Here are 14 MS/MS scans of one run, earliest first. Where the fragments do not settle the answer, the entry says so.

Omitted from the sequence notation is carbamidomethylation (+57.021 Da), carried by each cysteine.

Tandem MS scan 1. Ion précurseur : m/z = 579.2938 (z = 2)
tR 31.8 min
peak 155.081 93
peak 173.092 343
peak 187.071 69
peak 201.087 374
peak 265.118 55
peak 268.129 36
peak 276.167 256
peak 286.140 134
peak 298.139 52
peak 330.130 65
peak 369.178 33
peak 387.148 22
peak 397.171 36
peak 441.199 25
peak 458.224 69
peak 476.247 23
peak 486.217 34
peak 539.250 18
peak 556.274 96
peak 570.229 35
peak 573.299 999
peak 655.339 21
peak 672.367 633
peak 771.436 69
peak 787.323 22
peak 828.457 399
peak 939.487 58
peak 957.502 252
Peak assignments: no ion series assigned
Peptide: no peptide assigned

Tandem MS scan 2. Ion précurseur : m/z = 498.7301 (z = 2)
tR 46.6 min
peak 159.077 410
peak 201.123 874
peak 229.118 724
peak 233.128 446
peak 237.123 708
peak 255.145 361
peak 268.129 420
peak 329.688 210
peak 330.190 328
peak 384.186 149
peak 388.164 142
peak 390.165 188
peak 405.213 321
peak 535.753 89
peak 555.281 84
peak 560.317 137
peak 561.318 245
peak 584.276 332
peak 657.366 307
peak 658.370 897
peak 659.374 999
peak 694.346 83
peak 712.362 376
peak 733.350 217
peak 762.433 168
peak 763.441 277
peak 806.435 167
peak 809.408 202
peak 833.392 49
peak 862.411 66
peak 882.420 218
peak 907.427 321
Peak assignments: no ion series assigned
Peptide: not identified

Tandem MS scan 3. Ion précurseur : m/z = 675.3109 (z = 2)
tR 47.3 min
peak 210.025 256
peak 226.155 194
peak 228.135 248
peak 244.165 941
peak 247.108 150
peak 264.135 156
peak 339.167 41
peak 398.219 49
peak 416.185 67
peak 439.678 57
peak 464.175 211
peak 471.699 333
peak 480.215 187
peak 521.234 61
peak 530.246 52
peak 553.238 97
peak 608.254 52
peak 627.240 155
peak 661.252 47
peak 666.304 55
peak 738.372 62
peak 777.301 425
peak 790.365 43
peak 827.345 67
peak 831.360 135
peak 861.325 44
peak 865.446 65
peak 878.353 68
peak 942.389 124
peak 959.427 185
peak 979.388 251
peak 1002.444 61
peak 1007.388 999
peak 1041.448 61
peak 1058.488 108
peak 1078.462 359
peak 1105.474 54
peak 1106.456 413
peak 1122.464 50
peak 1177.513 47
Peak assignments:
244.165 y2
777.301 b6
878.353 b7
439.678 b7++
1007.388 b8
1106.456 b9
226.155 y2-H2O
831.360 y7-NH3
416.185 y7-NH3++
861.325 b7-NH3
979.388 a8
1078.462 a9
666.304 parent-H2O++
Peptide: [-17.0265]-QRFSCDTEVPK (90%)
PTMs: cyclisation to pyroglutamate on the N-terminus
Matched intensity: 57%
Bond coverage: 4 of 10

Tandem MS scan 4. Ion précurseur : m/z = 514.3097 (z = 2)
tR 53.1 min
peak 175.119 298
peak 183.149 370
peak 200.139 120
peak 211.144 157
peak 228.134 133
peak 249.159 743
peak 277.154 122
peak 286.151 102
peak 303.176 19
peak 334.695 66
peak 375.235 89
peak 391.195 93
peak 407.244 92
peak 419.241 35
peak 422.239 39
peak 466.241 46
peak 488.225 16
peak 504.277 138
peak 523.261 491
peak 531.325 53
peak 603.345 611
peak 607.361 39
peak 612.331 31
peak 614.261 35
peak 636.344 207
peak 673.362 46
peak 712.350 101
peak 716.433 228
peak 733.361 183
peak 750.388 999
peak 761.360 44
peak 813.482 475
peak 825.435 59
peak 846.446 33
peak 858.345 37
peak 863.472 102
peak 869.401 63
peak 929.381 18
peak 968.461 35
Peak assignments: no ion series assigned
Peptide: unassigned
Some peaks fit a peptide that may have been co-isolated: YINIGYQR (2+, m/z 513.77): y1 175.119, b2 277.154, y2 303.176, b3 391.195, y3 466.241, y4 523.261, y5 636.344, y6 750.388, y7 863.472

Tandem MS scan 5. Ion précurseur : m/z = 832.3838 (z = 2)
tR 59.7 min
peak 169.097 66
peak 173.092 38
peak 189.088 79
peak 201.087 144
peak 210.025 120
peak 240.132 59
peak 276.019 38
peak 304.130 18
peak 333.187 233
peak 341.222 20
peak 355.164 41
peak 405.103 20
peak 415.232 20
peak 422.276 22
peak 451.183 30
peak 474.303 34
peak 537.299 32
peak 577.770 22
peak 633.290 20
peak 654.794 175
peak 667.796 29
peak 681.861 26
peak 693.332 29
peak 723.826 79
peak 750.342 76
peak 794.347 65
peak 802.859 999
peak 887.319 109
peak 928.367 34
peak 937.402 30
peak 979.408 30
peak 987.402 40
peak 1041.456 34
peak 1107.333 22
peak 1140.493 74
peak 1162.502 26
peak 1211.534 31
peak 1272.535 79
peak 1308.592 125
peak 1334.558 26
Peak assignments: no ion series assigned
Peptide: unassigned

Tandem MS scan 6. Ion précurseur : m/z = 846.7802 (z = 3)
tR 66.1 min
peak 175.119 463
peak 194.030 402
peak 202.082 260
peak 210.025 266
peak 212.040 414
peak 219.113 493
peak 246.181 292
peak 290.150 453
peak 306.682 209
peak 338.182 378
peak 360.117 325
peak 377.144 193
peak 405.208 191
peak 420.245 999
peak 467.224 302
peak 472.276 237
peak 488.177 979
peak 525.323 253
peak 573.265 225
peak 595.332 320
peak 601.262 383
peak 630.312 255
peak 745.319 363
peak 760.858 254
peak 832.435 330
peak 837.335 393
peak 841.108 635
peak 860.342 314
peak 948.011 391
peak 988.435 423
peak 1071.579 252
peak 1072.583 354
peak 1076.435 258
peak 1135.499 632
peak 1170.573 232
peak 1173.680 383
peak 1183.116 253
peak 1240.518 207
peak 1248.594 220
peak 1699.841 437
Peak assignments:
175.119 y1
525.323 y4
306.682 y5++
420.245 y7++
202.082 b2
1170.573 b11
1699.841 b16
595.332 y5-NH3
841.108 parent-NH3+++
Peptide: NSVTSRPLEGEVTTLDNISPPRR (90%)
PTMs: none
Matched intensity: 26%
Bond coverage: 6 of 22

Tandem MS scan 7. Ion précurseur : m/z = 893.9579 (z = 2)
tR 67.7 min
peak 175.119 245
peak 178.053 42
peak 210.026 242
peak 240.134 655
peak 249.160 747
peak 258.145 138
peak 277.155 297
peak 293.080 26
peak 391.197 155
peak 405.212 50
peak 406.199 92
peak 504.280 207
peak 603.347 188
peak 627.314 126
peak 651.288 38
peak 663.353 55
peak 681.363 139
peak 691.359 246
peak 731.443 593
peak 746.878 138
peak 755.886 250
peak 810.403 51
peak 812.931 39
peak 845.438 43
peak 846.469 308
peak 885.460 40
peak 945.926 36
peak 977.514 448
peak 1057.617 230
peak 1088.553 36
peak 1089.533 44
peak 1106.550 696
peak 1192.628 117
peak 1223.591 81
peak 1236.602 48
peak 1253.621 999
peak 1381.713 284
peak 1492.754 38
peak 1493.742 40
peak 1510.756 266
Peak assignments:
175.119 y1
391.197 y3
504.280 y4
603.347 y5
731.443 y6
846.469 y7
977.514 y8
1106.550 y9
1253.621 y10
627.314 y10++
1381.713 y11
691.359 y11++
1510.756 y12
755.886 y12++
277.155 b2
406.199 b3
681.363 b5
810.403 b6
1088.553 y9-H2O
1089.533 y9-NH3
1236.602 y10-NH3
1492.754 y12-H2O
1493.742 y12-NH3
746.878 y12-H2O++
663.353 b5-H2O
249.160 a2
240.134 EK-H2O internal
258.145 EK internal
405.212 EKF internal
Peptide: YIEKFEMDKVLSER (99%)
PTMs: none
Matched intensity: 89%
Bond coverage: 11 of 13

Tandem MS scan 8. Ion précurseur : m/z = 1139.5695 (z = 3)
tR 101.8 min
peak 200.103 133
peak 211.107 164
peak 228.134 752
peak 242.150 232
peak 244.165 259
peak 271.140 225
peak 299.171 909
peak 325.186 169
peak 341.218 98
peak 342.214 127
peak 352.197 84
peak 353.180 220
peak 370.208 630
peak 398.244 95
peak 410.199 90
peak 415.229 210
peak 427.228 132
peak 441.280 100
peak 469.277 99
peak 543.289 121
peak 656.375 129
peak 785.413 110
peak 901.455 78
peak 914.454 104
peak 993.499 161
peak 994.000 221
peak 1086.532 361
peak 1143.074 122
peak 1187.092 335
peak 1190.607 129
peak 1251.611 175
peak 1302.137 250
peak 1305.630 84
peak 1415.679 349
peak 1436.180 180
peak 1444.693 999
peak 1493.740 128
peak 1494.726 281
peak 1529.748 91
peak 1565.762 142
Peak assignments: no ion series assigned
Peptide: unidentified

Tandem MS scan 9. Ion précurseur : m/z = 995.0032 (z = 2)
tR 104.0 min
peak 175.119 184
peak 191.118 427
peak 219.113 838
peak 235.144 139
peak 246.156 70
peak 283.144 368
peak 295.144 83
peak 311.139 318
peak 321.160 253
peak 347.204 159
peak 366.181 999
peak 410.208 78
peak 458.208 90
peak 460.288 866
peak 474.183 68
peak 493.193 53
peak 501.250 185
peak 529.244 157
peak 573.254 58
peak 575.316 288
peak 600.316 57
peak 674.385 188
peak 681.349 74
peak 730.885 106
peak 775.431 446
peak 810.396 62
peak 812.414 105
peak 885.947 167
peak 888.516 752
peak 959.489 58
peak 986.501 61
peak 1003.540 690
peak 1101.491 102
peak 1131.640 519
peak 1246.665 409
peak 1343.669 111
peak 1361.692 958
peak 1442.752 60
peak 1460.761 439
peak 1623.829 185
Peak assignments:
175.119 y1
246.156 y2
347.204 y3
460.288 y4
575.316 y5
674.385 y6
775.431 y7
888.516 y8
1003.540 y9
1131.640 y10
1246.665 y11
1361.692 y12
681.349 y12++
1460.761 y13
730.885 y13++
1623.829 y14
812.414 y14++
885.947 y15++
959.489 y16++
219.113 b2
366.181 b3
529.244 b4
1101.491 b9
1442.752 y13-H2O
191.118 a2
501.250 a4
283.144 FY-CO internal
295.144 FF internal
311.139 FY internal
410.208 FYV internal
458.208 FFY internal
474.183 DDKD internal
493.193 YVDD internal
Peptide: AFFYVDDKDLTVDITAR (99%)
PTMs: none
Matched intensity: 93%
Bond coverage: 16 of 16

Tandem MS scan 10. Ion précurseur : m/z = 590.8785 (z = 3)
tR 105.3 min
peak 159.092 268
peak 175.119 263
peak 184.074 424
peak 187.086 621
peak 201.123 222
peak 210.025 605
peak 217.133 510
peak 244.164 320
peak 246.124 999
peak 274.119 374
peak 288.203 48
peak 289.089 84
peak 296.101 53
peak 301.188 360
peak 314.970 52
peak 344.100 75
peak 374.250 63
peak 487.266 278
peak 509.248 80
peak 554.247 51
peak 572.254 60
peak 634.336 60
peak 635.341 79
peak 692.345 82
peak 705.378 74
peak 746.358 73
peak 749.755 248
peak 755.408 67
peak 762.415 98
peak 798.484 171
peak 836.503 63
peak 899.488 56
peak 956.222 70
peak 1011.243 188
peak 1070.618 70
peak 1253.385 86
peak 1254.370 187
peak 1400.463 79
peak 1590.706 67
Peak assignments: no ion series assigned
Peptide: not identified

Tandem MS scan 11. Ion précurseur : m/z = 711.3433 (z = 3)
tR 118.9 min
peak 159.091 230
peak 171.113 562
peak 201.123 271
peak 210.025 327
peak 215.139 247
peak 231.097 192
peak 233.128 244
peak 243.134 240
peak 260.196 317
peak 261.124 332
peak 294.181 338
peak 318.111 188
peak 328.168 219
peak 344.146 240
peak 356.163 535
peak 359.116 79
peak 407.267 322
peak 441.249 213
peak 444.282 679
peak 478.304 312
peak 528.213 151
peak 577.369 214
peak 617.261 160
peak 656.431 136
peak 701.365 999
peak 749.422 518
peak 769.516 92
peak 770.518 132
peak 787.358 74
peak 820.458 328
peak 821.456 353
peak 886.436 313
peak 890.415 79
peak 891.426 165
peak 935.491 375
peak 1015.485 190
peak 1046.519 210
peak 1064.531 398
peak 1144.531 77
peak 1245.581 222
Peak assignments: no ion series assigned
Peptide: no confident match

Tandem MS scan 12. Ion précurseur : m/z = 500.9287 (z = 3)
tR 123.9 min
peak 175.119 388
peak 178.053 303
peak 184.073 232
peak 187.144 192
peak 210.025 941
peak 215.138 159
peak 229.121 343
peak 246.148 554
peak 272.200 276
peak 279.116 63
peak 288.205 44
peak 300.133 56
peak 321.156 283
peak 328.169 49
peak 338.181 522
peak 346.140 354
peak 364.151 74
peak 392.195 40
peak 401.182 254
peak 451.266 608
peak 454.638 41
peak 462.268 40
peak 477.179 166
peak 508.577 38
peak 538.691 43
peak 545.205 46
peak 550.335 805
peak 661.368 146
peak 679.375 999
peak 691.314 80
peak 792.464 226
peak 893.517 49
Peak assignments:
175.119 y1
338.181 y2
451.266 y3
550.335 y4
679.375 y5
792.464 y6
893.517 y7
364.151 b3
321.156 y2-NH3
661.368 y5-H2O
346.140 b3-H2O
477.179 b4-H2O
691.314 b6-H2O
187.144 LT-CO internal
215.138 LT internal
229.121 EV internal
279.116 FM internal
Peptide: ESFMLTIEVLYR (99%)
PTMs: none
Matched intensity: 65%
Bond coverage: 8 of 11

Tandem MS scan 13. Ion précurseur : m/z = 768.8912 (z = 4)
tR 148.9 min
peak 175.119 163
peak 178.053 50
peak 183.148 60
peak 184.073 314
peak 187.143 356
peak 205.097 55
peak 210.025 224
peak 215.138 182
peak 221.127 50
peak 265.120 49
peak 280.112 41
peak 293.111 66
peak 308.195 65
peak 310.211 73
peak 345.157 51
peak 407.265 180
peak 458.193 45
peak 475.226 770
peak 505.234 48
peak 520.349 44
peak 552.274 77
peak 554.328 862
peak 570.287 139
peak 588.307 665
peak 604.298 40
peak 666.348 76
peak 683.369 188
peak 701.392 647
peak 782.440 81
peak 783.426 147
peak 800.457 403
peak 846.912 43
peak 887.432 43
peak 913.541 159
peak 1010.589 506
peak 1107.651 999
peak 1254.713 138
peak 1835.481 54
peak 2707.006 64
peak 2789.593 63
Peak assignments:
175.119 y1
475.226 y4
913.541 y8
1010.589 y9
1107.651 y10
554.328 y10++
1254.713 y11
215.138 b2
588.307 b6
701.392 b7
800.457 b8
458.193 y4-NH3
570.287 b6-H2O
683.369 b7-H2O
782.440 b8-H2O
783.426 b8-NH3
187.143 a2
205.097 FG internal
265.120 TY internal
293.111 YE internal
308.195 PPL internal
310.211 PLV internal
407.265 PPLV internal
520.349 PPLVL internal
Peptide: TLTGNTIVFGFGGTYECFPPLVLIGNER (90%)
PTMs: only the fixed ones
Matched intensity: 84%
Bond coverage: 10 of 27

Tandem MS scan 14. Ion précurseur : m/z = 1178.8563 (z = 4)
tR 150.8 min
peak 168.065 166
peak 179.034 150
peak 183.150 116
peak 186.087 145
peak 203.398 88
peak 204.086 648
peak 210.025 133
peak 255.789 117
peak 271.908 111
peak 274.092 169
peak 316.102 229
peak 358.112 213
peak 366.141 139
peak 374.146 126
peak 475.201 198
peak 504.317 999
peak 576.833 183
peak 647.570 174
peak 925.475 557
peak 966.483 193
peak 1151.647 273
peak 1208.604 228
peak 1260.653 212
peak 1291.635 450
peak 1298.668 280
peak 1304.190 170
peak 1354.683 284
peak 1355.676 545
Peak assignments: no ion series assigned
Peptide: no confident match

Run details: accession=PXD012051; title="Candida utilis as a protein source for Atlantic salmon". Sample from Salmo salar. Sample details: material: blood plasma. Cleavage enzyme: trypsin. Acquisition was done on Q Exactive.